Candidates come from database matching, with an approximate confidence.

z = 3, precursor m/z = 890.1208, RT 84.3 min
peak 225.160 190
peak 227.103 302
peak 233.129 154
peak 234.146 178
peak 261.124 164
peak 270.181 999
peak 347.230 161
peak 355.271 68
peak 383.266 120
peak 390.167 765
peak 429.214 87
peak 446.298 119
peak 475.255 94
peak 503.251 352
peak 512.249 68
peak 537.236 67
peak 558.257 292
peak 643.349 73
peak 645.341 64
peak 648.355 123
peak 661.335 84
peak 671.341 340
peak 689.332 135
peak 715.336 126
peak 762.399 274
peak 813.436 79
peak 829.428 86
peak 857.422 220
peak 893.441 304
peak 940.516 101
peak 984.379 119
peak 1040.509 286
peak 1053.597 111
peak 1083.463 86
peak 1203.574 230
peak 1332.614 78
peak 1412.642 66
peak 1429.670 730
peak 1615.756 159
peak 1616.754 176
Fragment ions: 234.146 = y2 +SK | 347.230 = y3 +L | 446.298 = y4 +V | 648.355 = y6 +SD | 762.399 = y7 +N | 893.441 = y8 +M | 1040.509 = y9 +F | 1203.574 = y10 +Y | 1332.614 = y11 +E | 1429.670 = y12 +P | 715.336 = y12++ | 1615.756 = y13 +W | 270.181 = b3 +GIV | 383.266 = b4 +L | 940.516 = b9 | 1053.597 = b10 +I | 512.249 = y9-NH3++ | 1412.642 = y12-NH3 | 355.271 = a4 | 227.103 = int(PE) | 233.129 = int(PY-CO) | 261.124 = int(PY) | 390.167 = int(PYE) | 429.214 = int(EIW) | 503.251 = int(PYEI) | 537.236 = int(PEYF) | 558.257 = int(PAPYE) | 671.341 = int(PAPYEI) | 689.332 = int(PYEIW) | 1616.754 = y13 isotope
Ranked matches:
1. GIVLPAPYEIWPEYFMNSDVLSK	near certain
Mods: none | Molecular formula: C127H186N26O35S | Calculated mass: 2667.3295 Da | Mass error: +4.2 ppm | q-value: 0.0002 | Protein: Arylphorin (LOC113516268, Q24995) | Protein positions: 156-178 | Organism: Galleria mellonella | Neutral mass: 2667.341 Da

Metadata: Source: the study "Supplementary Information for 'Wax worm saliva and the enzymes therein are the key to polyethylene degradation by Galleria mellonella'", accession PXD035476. The sample was prepared from Galleria mellonella. Sample conditions: material: saliva; time: larva; medium: beeswax. Digestion enzyme: trypsin. What were the spectra measured on? Q Exactive HF.